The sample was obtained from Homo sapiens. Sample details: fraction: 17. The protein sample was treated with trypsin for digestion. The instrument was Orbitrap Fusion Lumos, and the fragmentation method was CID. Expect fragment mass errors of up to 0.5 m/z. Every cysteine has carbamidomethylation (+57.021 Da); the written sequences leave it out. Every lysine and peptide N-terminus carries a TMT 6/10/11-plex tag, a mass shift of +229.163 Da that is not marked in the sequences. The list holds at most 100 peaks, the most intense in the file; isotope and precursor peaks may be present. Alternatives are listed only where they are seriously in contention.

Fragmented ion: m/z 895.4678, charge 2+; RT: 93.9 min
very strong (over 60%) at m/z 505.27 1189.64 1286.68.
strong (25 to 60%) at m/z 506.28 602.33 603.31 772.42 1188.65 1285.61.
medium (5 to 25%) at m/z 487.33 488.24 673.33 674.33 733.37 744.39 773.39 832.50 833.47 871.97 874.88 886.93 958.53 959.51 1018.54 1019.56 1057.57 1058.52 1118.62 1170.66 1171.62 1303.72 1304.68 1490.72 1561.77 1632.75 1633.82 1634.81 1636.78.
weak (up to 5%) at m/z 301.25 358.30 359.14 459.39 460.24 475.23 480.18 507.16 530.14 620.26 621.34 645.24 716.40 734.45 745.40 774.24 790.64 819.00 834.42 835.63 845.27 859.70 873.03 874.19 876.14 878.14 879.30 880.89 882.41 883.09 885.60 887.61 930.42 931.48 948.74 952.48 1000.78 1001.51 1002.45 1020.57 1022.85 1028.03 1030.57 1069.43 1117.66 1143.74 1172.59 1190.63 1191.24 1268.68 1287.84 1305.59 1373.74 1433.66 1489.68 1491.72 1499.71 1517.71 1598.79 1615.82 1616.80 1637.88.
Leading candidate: AGEDAVWVLDSGSVR
Estimated probability: 99%
Formula: C75[13C]4H125N20[15N]O26
Precursor mass error: +0.1 ppm
Share of listed intensity explained: 60%
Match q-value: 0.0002
Species: Homo sapiens
Neutral mass: 1788.921 Da
Order not fixed by the main ion series: G2-E3, S11-V14
Annotation: 301.25 [b1], 459.39 [a3], 487.33 [b3], 505.27 [y5], 506.28 [y5 13C], 602.33 [b4], 603.31 [b4 13C], 620.26 [y6], 673.33 [b5], 716.40 [y7-NH3], 733.37 [y7], 734.45 [y7 13C], 744.39 [a6], 772.42 [b6], 773.39 [b6 13C], 832.50 [y8], 958.53 [b7], 1001.51 [y9-NH3], 1002.45 [y9-NH3 13C], 1018.54 [y9], 1057.57 [b8], 1117.66 [y10], 1171.62 [y11-NH3], 1172.59 [y11-NH3 13C], 1188.65 [y11], 1268.68 [b10-NH3], 1285.61 [b10], 1286.68 [y12-NH3], 1287.84 [y12-NH3 13C], 1303.72 [y12], 1489.68 [y14], 1499.71 [b13-NH3], 1598.79 [b14-NH3], 1615.82 [b14]